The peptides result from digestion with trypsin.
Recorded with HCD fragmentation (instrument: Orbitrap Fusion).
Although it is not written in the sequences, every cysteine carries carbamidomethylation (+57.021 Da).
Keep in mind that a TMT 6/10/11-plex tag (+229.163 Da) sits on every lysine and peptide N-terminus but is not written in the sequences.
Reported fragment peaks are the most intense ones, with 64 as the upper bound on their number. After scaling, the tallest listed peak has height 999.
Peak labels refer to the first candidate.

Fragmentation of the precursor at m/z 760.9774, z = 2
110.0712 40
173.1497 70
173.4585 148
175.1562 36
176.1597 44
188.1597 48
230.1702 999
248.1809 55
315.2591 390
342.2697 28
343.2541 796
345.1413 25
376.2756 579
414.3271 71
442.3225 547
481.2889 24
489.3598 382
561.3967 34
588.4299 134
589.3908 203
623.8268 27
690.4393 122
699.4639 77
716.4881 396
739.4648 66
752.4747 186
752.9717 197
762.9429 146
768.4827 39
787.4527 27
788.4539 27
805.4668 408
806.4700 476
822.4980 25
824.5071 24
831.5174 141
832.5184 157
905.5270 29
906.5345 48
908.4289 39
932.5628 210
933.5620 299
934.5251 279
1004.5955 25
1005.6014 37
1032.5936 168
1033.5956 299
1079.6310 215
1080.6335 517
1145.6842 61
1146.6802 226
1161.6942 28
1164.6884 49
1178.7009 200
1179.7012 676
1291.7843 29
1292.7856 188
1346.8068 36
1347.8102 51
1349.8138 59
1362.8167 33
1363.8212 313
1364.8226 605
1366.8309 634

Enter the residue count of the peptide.
Peptide length = 9 residues.

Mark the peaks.
y1+ +K	376.2756
y2+ +L	489.3598
y3+ +V	588.4299
y4+ +Q	716.4881
y5+ +D	831.5174
y6+ +T	932.5628
y7+ +F	1079.6310
y8+ +V	1178.7009
b1+ +I	343.2541
b2+ +V	442.3225
b3+ +F	589.3908
b4+ +T	690.4393
b5+ +D	805.4668
b7+ +QV	1032.5936
b8+ +L	1145.6842
y4-NH3+	699.4639
b5-H2O+	787.4527
a1+	315.2591
a2+	414.3271
a3+	561.3967
a7+	1004.5955
int. TDQ	345.1413
tag ion	230.1702
b5-H2O+ iso1	788.4539

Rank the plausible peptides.
IVFTDQVLK (confidence 99%)

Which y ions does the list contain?
y1, y2, y3, y4, y5, y6, y7 and y8.

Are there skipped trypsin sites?
There are none.

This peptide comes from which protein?
Hyaluronidase PH-20 (SPAM1, P38567), residues 306 to 314.